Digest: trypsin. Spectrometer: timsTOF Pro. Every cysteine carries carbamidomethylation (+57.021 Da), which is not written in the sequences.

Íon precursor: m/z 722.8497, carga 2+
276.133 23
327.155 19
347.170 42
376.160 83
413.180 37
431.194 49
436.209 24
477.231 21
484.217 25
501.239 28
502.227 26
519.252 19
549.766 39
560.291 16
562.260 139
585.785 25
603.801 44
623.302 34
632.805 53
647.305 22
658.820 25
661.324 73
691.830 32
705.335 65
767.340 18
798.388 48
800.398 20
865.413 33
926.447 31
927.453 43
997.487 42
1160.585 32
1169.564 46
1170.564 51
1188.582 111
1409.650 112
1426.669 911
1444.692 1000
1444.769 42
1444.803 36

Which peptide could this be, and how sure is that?
QFATAQHVSVHGY
Match confidence: 99%

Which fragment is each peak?
* 276.133 = b2
* 347.170 = b3
* 376.160 = y3
* 431.194 = b4-NH3
* 477.231 = b9-NH3^2
* 501.239 = b5-H2O
* 502.227 = b5-NH3
* 519.252 = b5
* 549.766 = y10^2
* 562.260 = y5
* 603.801 = b11^2
* 623.302 = b12-H2O^2
* 647.305 = b6
* 658.820 = y12^2
* 661.324 = y6
* 767.340 = b7-NH3
* 798.388 = y7
* 926.447 = y8
* 997.487 = y9
* 1169.564 = y11
* 1170.564 = y11 isotope
* 1188.582 = b11-H2O
* 1444.692 = precursor

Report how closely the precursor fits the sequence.
Error -3.2 ppm vs. calculated m/z 722.8520.

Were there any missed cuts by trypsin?
None.